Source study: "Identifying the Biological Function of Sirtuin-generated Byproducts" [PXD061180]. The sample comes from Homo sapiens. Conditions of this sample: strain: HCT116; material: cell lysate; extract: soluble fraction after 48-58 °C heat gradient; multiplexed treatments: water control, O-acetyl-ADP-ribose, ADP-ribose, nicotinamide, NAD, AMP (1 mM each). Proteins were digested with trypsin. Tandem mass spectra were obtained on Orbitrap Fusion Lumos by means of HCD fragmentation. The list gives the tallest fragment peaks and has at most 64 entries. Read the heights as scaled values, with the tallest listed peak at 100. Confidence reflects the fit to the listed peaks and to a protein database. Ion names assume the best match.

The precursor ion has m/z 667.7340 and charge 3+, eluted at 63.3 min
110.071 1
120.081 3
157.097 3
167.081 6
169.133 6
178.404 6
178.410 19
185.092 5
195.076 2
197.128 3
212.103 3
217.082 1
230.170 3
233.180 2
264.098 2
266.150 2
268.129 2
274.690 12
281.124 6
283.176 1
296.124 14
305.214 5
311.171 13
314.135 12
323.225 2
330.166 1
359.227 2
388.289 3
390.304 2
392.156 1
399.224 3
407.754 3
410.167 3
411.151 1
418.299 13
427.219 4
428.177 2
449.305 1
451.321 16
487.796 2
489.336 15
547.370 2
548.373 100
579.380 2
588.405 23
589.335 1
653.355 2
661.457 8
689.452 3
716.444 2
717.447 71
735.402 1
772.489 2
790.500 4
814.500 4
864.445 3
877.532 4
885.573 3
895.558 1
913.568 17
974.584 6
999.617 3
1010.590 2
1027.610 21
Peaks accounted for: 157.10 is internal PS-CO; 167.08 is internal PS-H2O; 169.13 is internal PV-CO; 185.09 is internal PS; 197.13 is internal PV; 212.10 is internal NP; 217.08 is internal SE; 274.69 is y_2++; 296.12 is internal PSE-H2O; 305.21 is tag ion; 311.17 is internal PVN; 314.14 is internal PSE; 330.17 is internal SEL; 390.30 is a_1+; 418.30 is b_1+; 427.22 is internal PSEL; 428.18 is internal NPSE; 451.32 is y_1+; 487.80 is y_6++; 489.34 is b_2+; 548.37 is y_2+; 588.41 is b_3+; 661.46 is y_3+; 689.45 is a_4+; 717.45 is b_4+; 772.49 is y_4-H2O+; 790.50 is y_4+; 814.50 is b_5+; 877.53 is y_5+; 885.57 is a_6+; 895.56 is b_6-H2O+; 913.57 is b_6+; 974.58 is y_6+; 999.62 is a_7+; 1010.59 is b_7-NH3+; 1027.61 is b_7+
Potential peptides: {"[TMTpro]-IAVEPVNPSELPK[TMTpro]": "near certain, 99%"}
Modifications: a TMTpro tag on the N-terminus and a TMTpro tag on K13; Theoretical neutral mass: 2000.1803 Da; Precursor error: -0.1 ppm; Backbone bonds with an ion: 12 of 12; Protein's organism: Homo sapiens; Residues whose order the peaks leave open: none